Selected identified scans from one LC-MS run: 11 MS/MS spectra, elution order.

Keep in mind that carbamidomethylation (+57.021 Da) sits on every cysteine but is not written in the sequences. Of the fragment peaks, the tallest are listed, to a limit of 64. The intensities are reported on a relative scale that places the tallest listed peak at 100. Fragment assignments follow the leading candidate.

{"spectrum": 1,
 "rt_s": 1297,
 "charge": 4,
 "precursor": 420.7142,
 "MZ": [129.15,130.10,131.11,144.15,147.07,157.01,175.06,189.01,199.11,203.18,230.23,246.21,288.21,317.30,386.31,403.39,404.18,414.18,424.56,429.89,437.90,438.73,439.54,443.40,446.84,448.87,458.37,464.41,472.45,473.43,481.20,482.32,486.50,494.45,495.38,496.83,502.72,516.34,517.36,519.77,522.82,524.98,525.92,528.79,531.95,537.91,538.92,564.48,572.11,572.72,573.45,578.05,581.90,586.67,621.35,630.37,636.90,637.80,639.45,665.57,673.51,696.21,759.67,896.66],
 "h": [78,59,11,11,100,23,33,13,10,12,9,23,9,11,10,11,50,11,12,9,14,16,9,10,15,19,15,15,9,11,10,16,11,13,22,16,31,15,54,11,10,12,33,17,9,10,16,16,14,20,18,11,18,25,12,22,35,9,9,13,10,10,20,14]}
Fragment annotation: y1+ +K 147.07; y2+ +V 246.21; y3+ +A 317.30; y4+ +S 404.18; y5+ +L 517.36; y6+ +L 630.37; y8++ +HE 448.87; y13+++ 502.72; b2+ +SS 175.06; b9++ 525.92; y1-H2O+ 129.15; b2-H2O+ 157.01
Rank 1: SSDTQQHHELLSAVK (0.99)
Formula: C70H114N22O26; Mass error: +0.1 ppm; Organism: Methylorubrum extorquens

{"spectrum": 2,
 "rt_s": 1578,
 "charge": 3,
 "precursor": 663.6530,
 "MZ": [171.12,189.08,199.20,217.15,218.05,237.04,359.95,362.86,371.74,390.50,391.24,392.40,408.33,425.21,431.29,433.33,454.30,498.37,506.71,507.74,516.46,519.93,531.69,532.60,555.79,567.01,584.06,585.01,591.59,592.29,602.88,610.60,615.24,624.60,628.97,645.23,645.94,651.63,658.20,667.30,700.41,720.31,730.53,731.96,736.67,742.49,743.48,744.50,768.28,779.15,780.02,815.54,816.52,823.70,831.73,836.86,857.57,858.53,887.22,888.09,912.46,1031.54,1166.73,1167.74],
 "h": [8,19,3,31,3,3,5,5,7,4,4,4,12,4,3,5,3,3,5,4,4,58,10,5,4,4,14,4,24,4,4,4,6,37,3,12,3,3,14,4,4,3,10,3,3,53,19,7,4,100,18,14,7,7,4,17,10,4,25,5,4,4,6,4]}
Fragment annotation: y4+ 431.29; y6+ +IT 645.23; y7+ +P 742.49; y8+ +D 857.57; y11+ +PPD 1166.73; y11++ 584.06; y13++ +HR 730.53; y14++ +P 779.15; y14+++ 519.93; y15++ +D 836.86; y16++ +T 887.22; b2+ +SE 217.15; b4+ +TD 433.33; b6+ +PH 667.30; b10++ 567.01; b11++ +D 624.60; b2-H2O+ 199.20; a2+ 189.08; y7+ M+1 743.48; y8+ M+1 858.53; y11+ M+1 1167.74
Rank 1: SETDPHRPPDDPITQGAR (0.99)
Formula: C82H129N27O31; Mass error: +1.2 ppm; Organism: Methylorubrum extorquens

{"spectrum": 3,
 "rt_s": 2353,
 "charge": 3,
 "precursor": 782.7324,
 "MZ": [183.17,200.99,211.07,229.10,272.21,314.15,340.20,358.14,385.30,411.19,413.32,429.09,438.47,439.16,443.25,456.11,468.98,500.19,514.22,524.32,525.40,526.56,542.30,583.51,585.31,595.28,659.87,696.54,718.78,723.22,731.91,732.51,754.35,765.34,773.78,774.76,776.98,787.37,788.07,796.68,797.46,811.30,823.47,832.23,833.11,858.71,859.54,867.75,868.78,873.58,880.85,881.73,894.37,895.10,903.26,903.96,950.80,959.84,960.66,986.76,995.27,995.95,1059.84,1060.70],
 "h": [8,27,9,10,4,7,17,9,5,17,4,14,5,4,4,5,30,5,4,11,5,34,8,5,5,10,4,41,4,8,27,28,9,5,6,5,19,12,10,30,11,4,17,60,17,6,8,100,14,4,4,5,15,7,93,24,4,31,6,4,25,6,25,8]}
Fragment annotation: y2+ +PR 272.21; y8++ 468.98; y12++ 696.54; y13++ +A 731.91; y14++ +E 796.68; y15++ +A 832.23; y16++ +A 867.75; y17++ +A 903.26; y19++ +AL 995.27; y20++ +E 1059.84; b2+ +EV 229.10; b3+ +E 358.14; b4+ +A 429.09; b5+ +L 542.30; y14-H2O++ 787.37; b2-H2O+ 211.07; b3-H2O+ 340.20; b5-H2O+ 524.32; b6-H2O+ 595.28; a2+ 200.99; b4-H2O+ or y3-NH3+ 411.19; y9++ or b11++ 526.56; y18++ or b19++ 959.84; precursor-H2O+++ 776.98; b5-H2O+ M+1 525.40
Rank 1: EVEALAAAEAPQDDTPRPGRPR (0.99)
Formula: C98H160N32O35; Mass error: +1.3 ppm

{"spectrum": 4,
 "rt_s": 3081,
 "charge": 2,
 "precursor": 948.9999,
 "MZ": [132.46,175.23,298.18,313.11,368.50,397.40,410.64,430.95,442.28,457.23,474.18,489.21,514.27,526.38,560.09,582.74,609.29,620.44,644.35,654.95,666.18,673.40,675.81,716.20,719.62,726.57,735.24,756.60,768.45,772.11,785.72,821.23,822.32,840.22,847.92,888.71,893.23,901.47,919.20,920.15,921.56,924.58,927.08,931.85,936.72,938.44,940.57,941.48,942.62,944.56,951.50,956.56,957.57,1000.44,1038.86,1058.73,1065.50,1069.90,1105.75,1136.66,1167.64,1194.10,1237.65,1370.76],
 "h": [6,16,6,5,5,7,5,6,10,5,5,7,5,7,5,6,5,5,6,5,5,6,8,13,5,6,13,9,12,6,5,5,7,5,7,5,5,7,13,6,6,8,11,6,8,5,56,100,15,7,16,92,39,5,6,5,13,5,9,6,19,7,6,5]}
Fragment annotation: y1+ +R 175.23; y4+ +ITH 526.38; y8+ 956.56; b8+ 941.48; y8-H2O+ 938.44; y10-NH3+ 1167.64; b8-NH3+ 924.58; b8+ M+1 942.62; y8+ M+1 957.57
Rank 1: RIEEGQIDPSFVITHR (0.90)
Formula: C83H133N25O26; Mass error: -0.1 ppm

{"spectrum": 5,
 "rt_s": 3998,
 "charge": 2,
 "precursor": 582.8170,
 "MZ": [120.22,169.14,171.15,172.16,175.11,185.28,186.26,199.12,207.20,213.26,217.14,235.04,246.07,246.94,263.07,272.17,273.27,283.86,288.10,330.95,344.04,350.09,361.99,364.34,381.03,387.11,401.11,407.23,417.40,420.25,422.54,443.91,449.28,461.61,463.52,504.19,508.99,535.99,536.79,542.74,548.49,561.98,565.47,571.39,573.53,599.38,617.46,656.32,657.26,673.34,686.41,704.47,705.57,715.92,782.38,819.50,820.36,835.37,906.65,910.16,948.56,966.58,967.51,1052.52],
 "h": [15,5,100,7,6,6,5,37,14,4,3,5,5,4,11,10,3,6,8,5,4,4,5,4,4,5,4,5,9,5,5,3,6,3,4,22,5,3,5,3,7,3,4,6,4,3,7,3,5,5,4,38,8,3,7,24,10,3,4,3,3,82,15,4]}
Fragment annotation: y1+ +R 175.11; y2+ +L 288.10; y3+ +E 417.40; y4+ +S 504.19; y5+ +L 617.46; y6+ +S 704.47; y7+ +D 819.50; y8+ +F 966.58; b2+ +VV 199.12; b5+ +FDS 548.49; y5-H2O+ 599.38; y6-H2O+ 686.41; y8-H2O+ 948.56; a2+ 171.15; imm. F 120.22; y6+ M+1 705.57; y7+ M+1 820.36; y8+ M+1 967.51
Rank 1: VVFDSLSELR (0.99)
Formula: C52H85N13O17; Mass error: +0.7 ppm

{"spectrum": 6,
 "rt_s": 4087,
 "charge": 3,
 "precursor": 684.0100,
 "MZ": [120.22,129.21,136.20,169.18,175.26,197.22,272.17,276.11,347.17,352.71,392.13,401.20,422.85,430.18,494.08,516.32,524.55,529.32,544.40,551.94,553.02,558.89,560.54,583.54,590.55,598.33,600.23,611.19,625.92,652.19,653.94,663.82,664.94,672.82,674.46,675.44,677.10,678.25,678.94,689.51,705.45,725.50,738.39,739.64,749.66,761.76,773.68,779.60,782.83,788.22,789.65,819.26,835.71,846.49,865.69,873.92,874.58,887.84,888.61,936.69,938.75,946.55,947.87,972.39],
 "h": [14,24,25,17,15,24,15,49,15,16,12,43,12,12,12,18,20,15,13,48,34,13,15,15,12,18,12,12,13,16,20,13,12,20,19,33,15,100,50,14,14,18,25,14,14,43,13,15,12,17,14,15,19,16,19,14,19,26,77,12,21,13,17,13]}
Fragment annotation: y1+ +R 175.26; y2+ +T 276.11; y4+ +FE 551.94; y13++ 761.76; y14++ +D 819.26; b5+ 529.32; b6+ +A 600.23; b9++ +LIC 494.08; b16++ 887.84; b17++ or y17-H2O++ 938.75; precursor-H2O+++ 678.25; imm. F 120.22
Rank 1: RGEADALICGLEGRFETR (0.90)
Formula: C85H140N28O29S; Mass error: +1.0 ppm

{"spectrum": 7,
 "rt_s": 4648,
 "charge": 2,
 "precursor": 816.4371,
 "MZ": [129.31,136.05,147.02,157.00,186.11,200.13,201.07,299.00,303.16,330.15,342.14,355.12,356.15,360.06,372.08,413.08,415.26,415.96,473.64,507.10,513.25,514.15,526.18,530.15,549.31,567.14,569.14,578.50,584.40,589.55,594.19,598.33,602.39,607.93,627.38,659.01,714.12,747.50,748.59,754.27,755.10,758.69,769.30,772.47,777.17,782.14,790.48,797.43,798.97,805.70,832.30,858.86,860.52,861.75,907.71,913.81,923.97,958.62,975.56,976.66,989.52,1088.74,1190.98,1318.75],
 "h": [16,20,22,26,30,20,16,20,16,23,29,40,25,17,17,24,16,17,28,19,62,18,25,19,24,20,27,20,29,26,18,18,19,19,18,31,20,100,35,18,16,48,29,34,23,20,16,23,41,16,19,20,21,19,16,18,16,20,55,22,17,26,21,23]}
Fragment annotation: y3+ +AGR 303.16; y5+ +PL 513.25; y6+ +A 584.40; y7+ +Y 747.50; y8+ +I 860.52; y9+ +D 975.56; y10+ +L 1088.74; y12+ +ET 1318.75; b7+ 772.47; a4+ 415.26; imm. Y 136.05; y5+ M+1 514.15; y7+ M+1 748.59; y9+ M+1 976.66
Rank 1: IAEETLDIYAPLAGR (0.99)
Formula: C73H118N18O24; Mass error: +1.8 ppm

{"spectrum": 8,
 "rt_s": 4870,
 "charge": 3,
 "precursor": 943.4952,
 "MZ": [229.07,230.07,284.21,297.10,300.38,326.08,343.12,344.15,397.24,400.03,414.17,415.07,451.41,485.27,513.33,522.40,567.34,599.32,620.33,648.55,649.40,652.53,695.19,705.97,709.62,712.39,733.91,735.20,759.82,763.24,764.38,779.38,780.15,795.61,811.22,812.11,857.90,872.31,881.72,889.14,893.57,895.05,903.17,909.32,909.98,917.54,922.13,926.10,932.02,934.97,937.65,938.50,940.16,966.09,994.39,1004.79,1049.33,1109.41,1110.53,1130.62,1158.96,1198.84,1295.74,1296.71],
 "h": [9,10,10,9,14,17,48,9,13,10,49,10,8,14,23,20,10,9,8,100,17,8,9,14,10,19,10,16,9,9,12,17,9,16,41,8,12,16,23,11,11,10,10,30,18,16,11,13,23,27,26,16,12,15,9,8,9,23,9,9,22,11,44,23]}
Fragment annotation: y12+ 1295.74; y12++ 648.55; y13++ +D 705.97; y15++ +PI 811.22; y17++ +PV 909.32; y22++ 1158.96; b2+ +ND 230.07; b3+ +L 343.12; b4+ +A 414.17; b5+ +V 513.33; b3-NH3+ 326.08; b4-NH3+ 397.24; a5+ 485.27; b11+ or y21++ 1109.41; precursor-H2O+++ 937.65; b4+ M+1 415.07; y12+ M+1 1296.71
Rank 1: NDLAVVGETLPVPIDPPAGKPLSEEDR (0.90)
Formula: C124H202N32O43; Mass error: +1.2 ppm; Organism: Methylorubrum extorquens

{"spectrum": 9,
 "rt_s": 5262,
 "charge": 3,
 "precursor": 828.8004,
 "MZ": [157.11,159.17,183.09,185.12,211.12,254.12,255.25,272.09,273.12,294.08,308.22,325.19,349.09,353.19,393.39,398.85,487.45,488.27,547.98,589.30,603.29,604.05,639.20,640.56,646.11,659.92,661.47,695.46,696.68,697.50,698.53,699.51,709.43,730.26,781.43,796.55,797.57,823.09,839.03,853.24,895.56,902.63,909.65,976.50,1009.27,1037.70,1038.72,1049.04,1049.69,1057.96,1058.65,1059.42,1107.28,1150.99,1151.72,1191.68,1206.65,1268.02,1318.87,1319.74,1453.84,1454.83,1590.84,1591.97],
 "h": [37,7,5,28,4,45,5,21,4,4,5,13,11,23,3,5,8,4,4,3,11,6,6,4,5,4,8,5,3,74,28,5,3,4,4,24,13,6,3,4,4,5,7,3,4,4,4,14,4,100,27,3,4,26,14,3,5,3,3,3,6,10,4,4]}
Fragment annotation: y3++ +AAR 159.17; y5+ +VA 487.45; y7+ +PI 697.50; y7++ 349.09; y8+ +V 796.55; y8++ 398.85; y9+ +I 909.65; y10+ +Q 1037.70; y14+ 1453.84; y15+ +H 1590.84; y19++ 1009.27; y20++ +P 1057.96; y21++ +V 1107.28; y22++ +S 1150.99; b2+ +AI 185.12; b3+ +S 272.09; b8+ 781.43; b3-H2O+ 254.12; b4-H2O+ 353.19; a2+ or y1-H2O+ 157.11; y7+ M+1 698.53; y8+ M+1 797.57
Rank 1: AISVPTLVLHGEDDQIVPIVAAAR (0.99)
Formula: C111H186N30O34; Mass error: +1.8 ppm

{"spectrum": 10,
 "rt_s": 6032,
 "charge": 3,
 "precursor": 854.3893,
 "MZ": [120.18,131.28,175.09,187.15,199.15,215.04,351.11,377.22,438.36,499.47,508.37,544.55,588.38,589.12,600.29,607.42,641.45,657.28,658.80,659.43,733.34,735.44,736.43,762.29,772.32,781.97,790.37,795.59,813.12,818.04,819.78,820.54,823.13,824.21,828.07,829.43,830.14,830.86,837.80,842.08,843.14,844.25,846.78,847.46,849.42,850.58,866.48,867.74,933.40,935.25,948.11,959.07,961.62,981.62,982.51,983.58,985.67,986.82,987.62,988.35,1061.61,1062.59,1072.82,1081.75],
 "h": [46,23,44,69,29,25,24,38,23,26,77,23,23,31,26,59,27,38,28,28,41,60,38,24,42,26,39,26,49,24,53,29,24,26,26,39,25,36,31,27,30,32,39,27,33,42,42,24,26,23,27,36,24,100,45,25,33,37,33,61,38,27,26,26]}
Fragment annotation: y1+ +R 175.09; y3+ +AM 377.22; y4+ +M 508.37; y5+ +V 607.42; y7+ +GA 735.44; y8+ +M 866.48; y9+ +D 981.62; y15++ 830.14; b6+ 588.38; b7+ +A 659.43; b8+ +M 790.37; b7-H2O+ 641.45; b15-H2O++ 781.97; imm. F 120.18; y7+ M+1 736.43; y9+ M+1 982.51
Rank 1: SAQETAAMLTTFNDVDMGAVMAMR (0.90)
Formula: C105H173N29O37S4; Mass error: +1.2 ppm

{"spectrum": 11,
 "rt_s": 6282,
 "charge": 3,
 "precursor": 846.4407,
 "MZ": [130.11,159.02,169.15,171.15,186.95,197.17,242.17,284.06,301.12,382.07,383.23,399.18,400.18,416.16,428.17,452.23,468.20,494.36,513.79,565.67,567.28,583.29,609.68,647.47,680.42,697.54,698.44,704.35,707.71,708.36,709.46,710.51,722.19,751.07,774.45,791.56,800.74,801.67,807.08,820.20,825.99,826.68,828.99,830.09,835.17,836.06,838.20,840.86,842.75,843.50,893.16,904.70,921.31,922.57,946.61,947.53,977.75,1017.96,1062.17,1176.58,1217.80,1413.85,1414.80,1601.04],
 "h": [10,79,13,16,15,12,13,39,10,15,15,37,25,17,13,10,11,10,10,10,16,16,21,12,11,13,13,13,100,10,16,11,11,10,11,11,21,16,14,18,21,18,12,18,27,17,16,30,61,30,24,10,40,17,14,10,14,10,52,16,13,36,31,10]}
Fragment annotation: y6+ 647.47; y9+ +DAI 946.61; y12+ +AEA 1217.80; y12++ 609.68; y14+ +PV 1413.85; y14++ 707.71; y15++ +W 800.74; y18++ +GIA 921.31; y19++ +I 977.75; y21+++ +PA 708.36; y23++ +ND 1176.58; b2+ +WN 301.12; b3+ +D 416.16; y1-NH3+ 130.11; y15-H2O++ 791.56; b2-NH3+ 284.06; b3-NH3+ 399.18; b5-NH3+ 567.28; imm. W 159.02; y9+ M+1 947.53; y14+ M+1 1414.80
Rank 1: WNDPAIGIAWPVAEADAILSGKDK (0.99)
Formula: C116H177N29O35; Mass error: +1.6 ppm; Organism: Methylorubrum extorquens

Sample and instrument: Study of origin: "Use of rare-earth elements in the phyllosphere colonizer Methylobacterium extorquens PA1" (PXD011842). Organism of origin: Methylorubrum extorquens PA1. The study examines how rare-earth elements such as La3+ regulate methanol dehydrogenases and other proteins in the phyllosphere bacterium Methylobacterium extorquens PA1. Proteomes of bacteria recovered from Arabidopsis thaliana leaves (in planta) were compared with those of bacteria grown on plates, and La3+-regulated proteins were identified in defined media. Sample conditions: strain: PA1; material: bacterial cells; setting: in planta (Arabidopsis thaliana phyllosphere). Proteins were subjected to digestion with trypsin. The instrument in this experiment was Orbitrap Fusion; ions were fragmented by HCD. The fragment scans are low resolution (about ±0.5 m/z).